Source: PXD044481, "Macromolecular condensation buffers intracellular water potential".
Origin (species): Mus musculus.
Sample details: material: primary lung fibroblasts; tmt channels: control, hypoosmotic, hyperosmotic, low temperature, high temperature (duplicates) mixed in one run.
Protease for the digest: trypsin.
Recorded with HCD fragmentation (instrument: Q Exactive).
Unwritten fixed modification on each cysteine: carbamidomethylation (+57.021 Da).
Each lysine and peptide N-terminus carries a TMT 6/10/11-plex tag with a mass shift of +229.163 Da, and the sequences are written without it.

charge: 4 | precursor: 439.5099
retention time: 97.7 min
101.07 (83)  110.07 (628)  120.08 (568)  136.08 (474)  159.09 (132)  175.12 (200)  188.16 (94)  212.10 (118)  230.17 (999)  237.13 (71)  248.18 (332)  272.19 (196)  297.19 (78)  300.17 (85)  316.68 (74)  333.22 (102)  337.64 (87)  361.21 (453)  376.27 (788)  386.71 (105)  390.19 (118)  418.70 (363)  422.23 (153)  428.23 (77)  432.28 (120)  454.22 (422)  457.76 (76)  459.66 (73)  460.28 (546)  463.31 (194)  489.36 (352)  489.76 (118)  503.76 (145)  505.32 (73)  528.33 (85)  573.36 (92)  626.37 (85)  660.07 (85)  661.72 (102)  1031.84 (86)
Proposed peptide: HQHM[+15.9949]GAVFLLK (confidence 0.99)
Modified residues: oxidation on M4
Molecular formula: C75[13C]8H133N19[15N]2O18S
Protein match: Integrin alpha-3 (Itga3, Q62470)
Observed mass: 1754.010 Da
Stretches of unproven order: H1-H3, F8-L9
Assignments: [(376.27, "y1"), (489.36, "y2"), (316.68, "b3²⁺"), (390.19, "b4²⁺"), (418.70, "b5²⁺"), (454.22, "b6²⁺"), (503.76, "b7²⁺"), (101.07, "imm(Q)"), (110.07, "imm(H)"), (120.08, "imm(F)"), (230.17, "intact tag")]